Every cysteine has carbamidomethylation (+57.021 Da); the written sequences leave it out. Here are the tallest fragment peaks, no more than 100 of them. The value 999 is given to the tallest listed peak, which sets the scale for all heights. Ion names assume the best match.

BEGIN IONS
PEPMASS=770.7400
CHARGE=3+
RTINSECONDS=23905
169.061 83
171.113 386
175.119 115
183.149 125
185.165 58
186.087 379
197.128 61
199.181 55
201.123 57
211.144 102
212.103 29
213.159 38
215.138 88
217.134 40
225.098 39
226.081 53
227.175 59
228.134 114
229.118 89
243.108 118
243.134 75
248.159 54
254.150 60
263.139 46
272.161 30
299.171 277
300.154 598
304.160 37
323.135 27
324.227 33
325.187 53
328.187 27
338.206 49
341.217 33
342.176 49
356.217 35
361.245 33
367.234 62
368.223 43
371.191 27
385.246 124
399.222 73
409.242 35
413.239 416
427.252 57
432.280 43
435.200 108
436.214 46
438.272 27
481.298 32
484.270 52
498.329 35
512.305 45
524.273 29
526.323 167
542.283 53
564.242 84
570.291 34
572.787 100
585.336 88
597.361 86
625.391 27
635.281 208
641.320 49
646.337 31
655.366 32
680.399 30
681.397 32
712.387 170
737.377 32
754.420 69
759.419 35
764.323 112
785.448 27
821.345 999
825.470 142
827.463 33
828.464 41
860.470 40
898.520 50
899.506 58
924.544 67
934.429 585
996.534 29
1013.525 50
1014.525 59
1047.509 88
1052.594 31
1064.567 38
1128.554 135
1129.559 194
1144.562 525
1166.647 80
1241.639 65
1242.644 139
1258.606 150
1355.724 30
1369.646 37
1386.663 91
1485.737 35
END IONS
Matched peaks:
y1	175.119
y2	304.160
y3	435.200
y4	564.242
y5	635.281
y6	764.323
y7	821.345
y8	934.429
y9	1047.509
y10	1144.562
y10^2	572.787
y11	1258.606
y12	1386.663
y13	1485.737
b2	171.113
b3	300.154
b4	413.239
b5	526.323
b6	597.361
b7	712.387
b8	825.470
b9	924.544
b10	1052.594
b11	1166.647
y12-17	1369.646
a3	272.161
a4	385.246
a5	498.329
internal PL-28	183.149
internal IV-28	185.165
internal IL-28	199.181
internal VE-28	201.123
internal PL	211.144
internal NP	212.103
internal IV	213.159
internal EI-28	215.138
internal IL	227.175
internal VQ	228.134
internal VE	229.118
internal QN	243.108
internal EI	243.134
internal PLL	324.227
internal NPL	325.187
internal DIV	328.187
internal EIL-18	338.206
internal IVQ	341.217
internal VQN	342.176
internal EIL	356.217
internal LGEA	371.191
internal ADIV	399.222
internal EILA	427.252
internal NPLL	438.272
Peptide candidates:
1) AVEILADIVQNPLLGEAEMER | 0.99
Modifications: none
Calculated mass: 2309.1937 Da
Precursor mass error: +1.9 ppm
Intensity explained: 70%
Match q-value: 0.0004
Neutral mass: 2309.198 Da
Residues the ladder does not order: A1-V2

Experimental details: Species: Trichoplax sp. H2. Recorded for this sample: material: whole animals. Proteolytic enzyme: trypsin. Instrument = Q Exactive; fragmentation = HCD.